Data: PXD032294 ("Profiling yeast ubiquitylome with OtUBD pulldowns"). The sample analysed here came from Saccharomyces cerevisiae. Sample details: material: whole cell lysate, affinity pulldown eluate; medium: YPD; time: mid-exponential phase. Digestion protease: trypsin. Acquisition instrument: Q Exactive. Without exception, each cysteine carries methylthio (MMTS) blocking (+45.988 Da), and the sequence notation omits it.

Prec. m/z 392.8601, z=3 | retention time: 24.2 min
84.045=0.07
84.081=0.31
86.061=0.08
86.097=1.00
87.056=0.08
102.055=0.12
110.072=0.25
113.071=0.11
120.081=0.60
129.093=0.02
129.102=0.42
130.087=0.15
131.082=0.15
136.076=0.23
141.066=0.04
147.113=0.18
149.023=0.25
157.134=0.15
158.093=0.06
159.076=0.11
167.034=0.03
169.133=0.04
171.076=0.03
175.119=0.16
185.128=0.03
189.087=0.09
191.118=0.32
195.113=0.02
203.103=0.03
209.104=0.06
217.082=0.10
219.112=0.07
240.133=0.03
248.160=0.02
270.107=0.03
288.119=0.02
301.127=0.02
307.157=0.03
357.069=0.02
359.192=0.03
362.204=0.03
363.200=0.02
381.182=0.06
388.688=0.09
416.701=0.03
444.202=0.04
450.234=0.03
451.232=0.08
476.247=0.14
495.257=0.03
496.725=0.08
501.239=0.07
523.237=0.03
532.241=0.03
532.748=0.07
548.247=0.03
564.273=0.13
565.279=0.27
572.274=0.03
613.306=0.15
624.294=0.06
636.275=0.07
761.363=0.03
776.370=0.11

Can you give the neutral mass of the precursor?
It comes to 1175.558 Da, via (m/z − 1.00728) × 3.

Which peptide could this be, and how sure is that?
IASEYHNNTK - 99%

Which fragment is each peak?
84.045 = immonium E-H2O, 84.081 = immonium K-NH3, 86.097 = immonium L/I, 87.056 = immonium N, 102.055 = immonium E, 110.072 = immonium H, 129.102 = y1-H2O, 130.087 = y1-NH3, 136.076 = immonium Y, 147.113 = y1, 157.134 = a2, 185.128 = b2, 248.160 = y2, 270.107 = int. ASE-H2O, 288.119 = int. ASE, 307.157 = y5++, 362.204 = y3, 388.688 = y6++, 444.202 = y7-H2O++, 476.247 = y4, 496.725 = y8++, 523.237 = y9-H2O++, 532.241 = y9++, 613.306 = y5, 776.370 = y6

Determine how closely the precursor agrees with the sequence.
Using the theoretical m/z of 392.8596, one obtains an error of +1.2 ppm.